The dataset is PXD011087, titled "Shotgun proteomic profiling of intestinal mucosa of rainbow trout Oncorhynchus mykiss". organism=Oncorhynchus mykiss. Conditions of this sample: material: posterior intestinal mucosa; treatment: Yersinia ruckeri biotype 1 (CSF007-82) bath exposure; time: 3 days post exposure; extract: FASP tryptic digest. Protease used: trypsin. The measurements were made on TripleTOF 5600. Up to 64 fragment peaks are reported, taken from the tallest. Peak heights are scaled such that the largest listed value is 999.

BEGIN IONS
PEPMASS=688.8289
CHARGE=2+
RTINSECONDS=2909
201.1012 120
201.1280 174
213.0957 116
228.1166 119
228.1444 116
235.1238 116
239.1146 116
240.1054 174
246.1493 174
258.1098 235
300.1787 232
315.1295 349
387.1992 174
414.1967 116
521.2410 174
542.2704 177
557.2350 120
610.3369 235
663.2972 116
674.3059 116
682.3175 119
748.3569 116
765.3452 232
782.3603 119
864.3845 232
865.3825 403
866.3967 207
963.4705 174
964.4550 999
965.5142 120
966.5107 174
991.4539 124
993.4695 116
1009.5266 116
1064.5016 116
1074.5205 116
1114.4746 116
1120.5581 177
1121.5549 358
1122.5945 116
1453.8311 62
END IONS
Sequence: DAAGVVTC(cam)LDEAR, probability 90%
PTMs: carbamidomethylation on C8; Calculated mass: 1375.6402 Da; Precursor mass error: +2.2 ppm; Bonds covered: 4 of 12; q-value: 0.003
Fragment assignments: y2-H2O = 228.1444, b3 = 258.1098, b4 = 315.1295, b5 = 414.1967, y7 = 864.3845, y8 = 963.4705